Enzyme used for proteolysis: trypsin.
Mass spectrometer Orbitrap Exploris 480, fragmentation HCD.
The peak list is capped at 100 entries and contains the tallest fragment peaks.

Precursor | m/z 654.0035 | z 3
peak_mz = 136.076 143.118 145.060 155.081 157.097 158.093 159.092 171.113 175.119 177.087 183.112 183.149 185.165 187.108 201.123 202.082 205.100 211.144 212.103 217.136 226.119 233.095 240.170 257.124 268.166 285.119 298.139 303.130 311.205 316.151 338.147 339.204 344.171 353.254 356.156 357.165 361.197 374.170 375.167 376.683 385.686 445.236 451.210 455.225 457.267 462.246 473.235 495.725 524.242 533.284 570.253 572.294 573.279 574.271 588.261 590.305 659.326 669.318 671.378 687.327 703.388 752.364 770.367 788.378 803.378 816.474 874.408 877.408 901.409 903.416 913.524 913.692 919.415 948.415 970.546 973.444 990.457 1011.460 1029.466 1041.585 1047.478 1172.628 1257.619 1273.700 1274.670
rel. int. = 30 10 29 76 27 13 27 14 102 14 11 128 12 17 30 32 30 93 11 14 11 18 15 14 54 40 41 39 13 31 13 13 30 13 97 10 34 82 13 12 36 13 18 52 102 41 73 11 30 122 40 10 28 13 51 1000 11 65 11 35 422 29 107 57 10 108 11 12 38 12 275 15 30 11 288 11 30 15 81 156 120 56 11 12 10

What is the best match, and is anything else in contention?
SGGTAVDVTMAGPLLGATWR
Probability: 0.99
Other candidates: n/a

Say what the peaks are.
590.305 y5 | 703.388 y6 | 970.546 y9 | 913.524 y8 | 1041.585 y10 | 183.149 internal PL-CO | 533.284 y4 | 1047.478 b12 | 816.474 y7 | 770.367 b9-H2O | 457.267 y8 2+ | 175.119 y1 | 356.156 b5-H2O | 211.144 internal PL | 374.170 b5 | 1029.466 b12-H2O | 155.081 internal GP | 473.235 b6 | 669.318 b8-H2O | 788.378 b9 | 1172.628 y11 | 268.166 internal GPL | 455.225 b6-H2O | 588.261 b7 | 462.246 y3 | 298.139 internal DVT-H2O | 570.253 b7-H2O | 285.119 b4-H2O | 303.130 b4 | 901.409 b10-H2O | 687.327 b8 | 361.197 y2 | 202.082 b3 | 316.151 internal DVT | 990.457 b11 | 919.415 b10 | 205.100 internal TM-CO | 201.123 internal VT | 344.171 y2-NH3 | 145.060 b2 | 573.279 y5-NH3 | 159.092 W immonium | 233.095 internal TM | 171.113 internal AV | 158.093 y1-NH3 | 339.204 internal AGPL | 226.119 internal AGP | 1257.619 b14 | 183.112 internal VT-H2O | 572.294 y5-H2O | 143.118 internal AV-CO

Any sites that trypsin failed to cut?
No missed cleavages.

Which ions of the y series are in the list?
y1, y2, y3, y4, y5, y6, y7, y8, y9, y10 and y11.

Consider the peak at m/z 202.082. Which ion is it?
At m/z 202.082 the ion is b3, which denotes the first 3 residues (SGG), charge 1+.

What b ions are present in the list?
b2, b3, b4, b5, b6, b7, b8, b9, b10, b11, b12 and b14.